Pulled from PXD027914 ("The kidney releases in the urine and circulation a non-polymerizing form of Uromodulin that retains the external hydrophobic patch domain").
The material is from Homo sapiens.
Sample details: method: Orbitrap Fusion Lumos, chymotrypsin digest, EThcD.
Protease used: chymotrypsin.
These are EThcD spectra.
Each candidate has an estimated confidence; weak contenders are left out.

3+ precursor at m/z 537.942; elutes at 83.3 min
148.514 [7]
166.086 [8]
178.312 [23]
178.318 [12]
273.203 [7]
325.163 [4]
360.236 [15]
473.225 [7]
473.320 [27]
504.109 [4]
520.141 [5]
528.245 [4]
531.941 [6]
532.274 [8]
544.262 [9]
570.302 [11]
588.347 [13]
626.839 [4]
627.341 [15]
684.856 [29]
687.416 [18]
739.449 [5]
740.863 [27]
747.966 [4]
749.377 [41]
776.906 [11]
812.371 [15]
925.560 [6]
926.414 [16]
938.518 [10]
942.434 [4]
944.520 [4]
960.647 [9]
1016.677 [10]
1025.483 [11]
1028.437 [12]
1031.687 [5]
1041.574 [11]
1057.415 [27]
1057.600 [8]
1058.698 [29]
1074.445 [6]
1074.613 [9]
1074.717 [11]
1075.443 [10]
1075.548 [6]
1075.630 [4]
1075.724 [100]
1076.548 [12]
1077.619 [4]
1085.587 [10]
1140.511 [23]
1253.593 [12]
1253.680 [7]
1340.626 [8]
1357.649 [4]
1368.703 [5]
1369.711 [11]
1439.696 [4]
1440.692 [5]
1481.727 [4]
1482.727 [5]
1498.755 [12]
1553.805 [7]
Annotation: y4 (473.225) | y5 +A (544.262) | y8 +NHF (942.434) | z5 (528.245) | z7 +HF (812.371) | z8 +N (926.414) | z9 +V (1025.483) | z10 +D (1140.511) | z11 +L (1253.593) | z12 +S (1340.626) | z13 +V (1439.696) | b10++ (570.302) | b13++ +PDE (740.863) | c2 +RV (273.203) | c3 +S (360.236) | c4 +L (473.320) | c5 +D (588.347) | c6 +V (687.416) | c8 +NH (938.518) | c9 +F (1085.587) | c11 +AP (1253.680) | c11++ (627.341) | c12 +D (1368.703) | c12++ (684.856) | c13++ +E (749.377) | precursor-H2O+++ (531.941) | precursor-H2O+++ isotope (532.274) | z13 isotope (1440.692)
Proposed peptides: {"RVSLDVNHFAPDEL": "firm"}
PTMs: none
Monoisotopic mass: 1610.8053 Da
Explained intensity: 47%
Bonds covered: 13 of 13
Source protein: Heat shock protein beta-1 (HSPB1, P04792)
Residues: 96-109
Organism: Homo sapiens
Precursor neutral mass: 1610.804 Da